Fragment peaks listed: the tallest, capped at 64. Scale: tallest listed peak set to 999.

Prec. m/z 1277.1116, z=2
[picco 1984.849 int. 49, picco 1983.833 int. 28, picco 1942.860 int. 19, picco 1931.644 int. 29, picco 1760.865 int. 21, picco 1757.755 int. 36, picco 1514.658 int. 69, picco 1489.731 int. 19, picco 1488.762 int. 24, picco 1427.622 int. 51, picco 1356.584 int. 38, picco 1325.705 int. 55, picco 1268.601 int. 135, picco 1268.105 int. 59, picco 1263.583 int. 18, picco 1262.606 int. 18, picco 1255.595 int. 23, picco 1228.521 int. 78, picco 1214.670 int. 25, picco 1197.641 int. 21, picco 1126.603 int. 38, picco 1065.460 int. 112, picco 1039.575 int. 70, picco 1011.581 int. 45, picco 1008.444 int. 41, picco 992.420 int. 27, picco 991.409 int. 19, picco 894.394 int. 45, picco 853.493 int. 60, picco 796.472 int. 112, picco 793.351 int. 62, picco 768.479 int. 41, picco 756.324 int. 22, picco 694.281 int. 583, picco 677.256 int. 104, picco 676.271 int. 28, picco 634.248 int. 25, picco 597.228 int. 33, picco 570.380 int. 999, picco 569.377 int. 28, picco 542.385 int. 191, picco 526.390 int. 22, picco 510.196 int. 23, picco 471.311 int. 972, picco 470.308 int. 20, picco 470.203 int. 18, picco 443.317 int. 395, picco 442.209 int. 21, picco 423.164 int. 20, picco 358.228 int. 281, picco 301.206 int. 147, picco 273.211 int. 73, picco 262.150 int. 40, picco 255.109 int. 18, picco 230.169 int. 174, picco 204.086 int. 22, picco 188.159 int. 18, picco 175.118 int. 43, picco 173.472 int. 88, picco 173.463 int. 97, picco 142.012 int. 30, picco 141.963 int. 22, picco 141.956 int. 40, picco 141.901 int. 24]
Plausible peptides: none found
Observed mass: 2552.209 Da

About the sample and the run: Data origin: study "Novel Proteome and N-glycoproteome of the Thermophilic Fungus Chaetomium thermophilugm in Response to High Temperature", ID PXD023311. Organism: Thermochaetoides thermophila. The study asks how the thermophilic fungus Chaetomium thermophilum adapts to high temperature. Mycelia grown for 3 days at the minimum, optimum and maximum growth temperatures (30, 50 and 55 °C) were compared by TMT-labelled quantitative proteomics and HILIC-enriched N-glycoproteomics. Experimental condition: strain: CGMCC 3.17990; material: mycelium; medium: CCM medium; time: 3 days growth; temperature: 30, 50 and 55 °C mixed in one TMT set; fraction: 4. Peptides were generated by digestion with trypsin. Spectra from Q Exactive Plus, fragmentation method HCD.